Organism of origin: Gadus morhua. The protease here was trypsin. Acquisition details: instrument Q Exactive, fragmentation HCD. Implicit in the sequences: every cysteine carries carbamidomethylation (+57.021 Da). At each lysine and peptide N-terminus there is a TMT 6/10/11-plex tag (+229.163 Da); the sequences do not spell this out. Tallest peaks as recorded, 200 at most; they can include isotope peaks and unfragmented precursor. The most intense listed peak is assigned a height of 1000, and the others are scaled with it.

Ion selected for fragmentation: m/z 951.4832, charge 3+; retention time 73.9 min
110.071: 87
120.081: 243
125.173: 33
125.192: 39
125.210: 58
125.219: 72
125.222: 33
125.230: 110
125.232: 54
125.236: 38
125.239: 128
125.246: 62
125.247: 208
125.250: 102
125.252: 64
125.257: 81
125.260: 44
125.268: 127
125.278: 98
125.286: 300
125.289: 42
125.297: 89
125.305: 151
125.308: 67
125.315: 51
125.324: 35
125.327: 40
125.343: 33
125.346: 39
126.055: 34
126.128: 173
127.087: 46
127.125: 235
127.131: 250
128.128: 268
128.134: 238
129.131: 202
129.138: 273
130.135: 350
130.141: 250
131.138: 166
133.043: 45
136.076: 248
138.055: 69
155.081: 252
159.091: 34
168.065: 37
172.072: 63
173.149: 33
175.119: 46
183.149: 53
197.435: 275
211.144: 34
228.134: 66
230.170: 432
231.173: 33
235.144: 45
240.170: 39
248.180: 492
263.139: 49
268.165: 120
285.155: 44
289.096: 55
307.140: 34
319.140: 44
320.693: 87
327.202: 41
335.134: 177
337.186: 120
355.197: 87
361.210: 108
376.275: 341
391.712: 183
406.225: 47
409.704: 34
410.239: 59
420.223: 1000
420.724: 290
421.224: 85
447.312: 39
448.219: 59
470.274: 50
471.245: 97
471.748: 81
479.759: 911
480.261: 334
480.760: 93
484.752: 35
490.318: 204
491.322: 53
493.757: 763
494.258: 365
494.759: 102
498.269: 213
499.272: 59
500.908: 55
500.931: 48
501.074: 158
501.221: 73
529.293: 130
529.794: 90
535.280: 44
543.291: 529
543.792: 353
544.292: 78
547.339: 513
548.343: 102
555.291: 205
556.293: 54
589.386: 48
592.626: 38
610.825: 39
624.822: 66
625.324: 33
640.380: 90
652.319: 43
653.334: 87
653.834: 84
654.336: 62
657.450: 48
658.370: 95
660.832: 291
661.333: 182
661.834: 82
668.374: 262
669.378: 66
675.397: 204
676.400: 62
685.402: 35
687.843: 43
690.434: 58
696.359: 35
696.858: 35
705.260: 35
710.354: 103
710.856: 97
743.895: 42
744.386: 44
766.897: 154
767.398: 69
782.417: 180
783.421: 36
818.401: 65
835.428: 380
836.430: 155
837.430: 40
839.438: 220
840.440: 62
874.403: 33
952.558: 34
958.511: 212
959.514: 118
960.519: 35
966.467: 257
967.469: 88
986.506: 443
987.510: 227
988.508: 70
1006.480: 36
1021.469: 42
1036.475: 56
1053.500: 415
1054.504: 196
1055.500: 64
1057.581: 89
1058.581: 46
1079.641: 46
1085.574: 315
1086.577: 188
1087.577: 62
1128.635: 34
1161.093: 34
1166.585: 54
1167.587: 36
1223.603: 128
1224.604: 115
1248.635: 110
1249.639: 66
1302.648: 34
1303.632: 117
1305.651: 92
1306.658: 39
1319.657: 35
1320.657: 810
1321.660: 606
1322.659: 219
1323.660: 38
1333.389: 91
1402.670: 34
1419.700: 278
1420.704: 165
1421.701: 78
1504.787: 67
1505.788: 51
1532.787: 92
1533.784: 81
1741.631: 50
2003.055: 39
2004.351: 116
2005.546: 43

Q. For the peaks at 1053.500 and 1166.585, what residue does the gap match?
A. The gap amounts to 113.085; the matching residue is leucine or isoleucine (L/I) at residue mass 113.084.

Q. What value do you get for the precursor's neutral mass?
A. Using (m/z − 1.00728) × 3, the mass is 2851.428 Da.

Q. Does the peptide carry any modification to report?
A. No, none.

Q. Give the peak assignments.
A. 376.28 -> y1 +K | 490.32 -> y2 +N | 547.34 -> y3 +G | 675.40 -> y4 +Q | 835.43 -> y5 +C | 966.47 -> y6 +M | 1053.50 -> y7 +S | 1166.59 -> y8 +L | 1223.60 -> y9 +G | 1320.66 -> y10 +P | 660.83 -> y10^2 | 361.21 -> b1 +M | 498.27 -> b2 +H | 555.29 -> b3 +G | 668.37 -> b4 +I | 782.42 -> b5 +N | 391.71 -> b5^2 | 839.44 -> b6 +G | 420.22 -> b6^2 | 986.51 -> b7 +F | 493.76 -> b7^2 | 1085.57 -> b8 +V | 543.29 -> b8^2 | 1248.64 -> b9 +Y | 624.82 -> b9^2 | 1305.65 -> b10 +G | 653.33 -> b10^2 | 1419.70 -> b11 +N | 710.35 -> b11^2 | 1532.79 -> b12 +L | 766.90 -> b12^2 | 658.37 -> y4-NH3 | 818.40 -> y5-NH3 | 409.70 -> y5-NH3^2 | 1036.48 -> y7-NH3 | 1302.65 -> y10-H2O | 1303.63 -> y10-NH3 | 652.32 -> y10-NH3^2 | 484.75 -> b7-H2O^2 | 1402.67 -> b11-NH3 | 470.27 -> a2 | 640.38 -> a4 | 958.51 -> a7 | 1057.58 -> a8 | 1504.79 -> a12 | 127.09 -> internal-PG-CO | 155.08 -> internal-PG | 172.07 -> internal-NG | 183.15 -> internal-LP-CO | 211.14 -> internal-LP | 228.13 -> internal-IN | 235.14 -> internal-VY-CO | 263.14 -> internal-VY | 268.17 -> internal-LPG | 285.16 -> internal-GIN | 289.10 -> internal-CQ | 319.14 -> internal-NGF | 335.13 -> internal-YGN | 355.20 -> internal-PGLS | 448.22 -> internal-YGNL | 110.07 -> immonium H | 120.08 -> immonium F | 133.04 -> immonium C(cam) | 136.08 -> immonium Y | 230.17 -> whole tag | 126.13 -> reporter ion | 127.13 -> reporter ion | 127.13 -> reporter ion | 128.13 -> reporter ion | 128.13 -> reporter ion | 129.13 -> reporter ion | 129.14 -> reporter ion | 130.14 -> reporter ion | 130.14 -> reporter ion | 131.14 -> reporter ion | 231.17 -> whole tag isotope | 420.72 -> b6^2 isotope | 421.22 -> b6^2 2nd isotope | 491.32 -> y2 isotope | 494.26 -> b7^2 isotope | 494.76 -> b7^2 2nd isotope | 499.27 -> b2 isotope | 543.79 -> b8^2 isotope | 544.29 -> b8^2 2nd isotope | 548.34 -> y3 isotope | 556.29 -> b3 isotope | 625.32 -> b9^2 isotope | 653.83 -> b10^2 isotope | 654.34 -> b10^2 2nd isotope | 661.33 -> y10^2 isotope | 661.83 -> y10^2 2nd isotope | 669.38 -> b4 isotope | 676.40 -> y4 isotope | 710.86 -> b11^2 isotope | 767.40 -> b12^2 isotope | 783.42 -> b5 isotope | 836.43 -> y5 isotope | 837.43 -> y5 2nd isotope | 840.44 -> b6 isotope | 959.51 -> a7 isotope | 960.52 -> a7 2nd isotope | 967.47 -> y6 isotope | 987.51 -> b7 isotope | 988.51 -> b7 2nd isotope | 1054.50 -> y7 isotope | 1055.50 -> y7 2nd isotope | 1058.58 -> a8 isotope | 1086.58 -> b8 isotope | 1087.58 -> b8 2nd isotope | 1167.59 -> y8 isotope | 1224.60 -> y9 isotope | 1249.64 -> b9 isotope | 1306.66 -> b10 isotope | 1321.66 -> y10 isotope | 1322.66 -> y10 2nd isotope | 1323.66 -> y10 3rd isotope | 1420.70 -> b11 isotope | 1421.70 -> b11 2nd isotope | 1505.79 -> a12 isotope | 1533.78 -> b12 isotope

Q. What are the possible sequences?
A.
- MHGINGFVYGNLPGLSMCQGNK - firm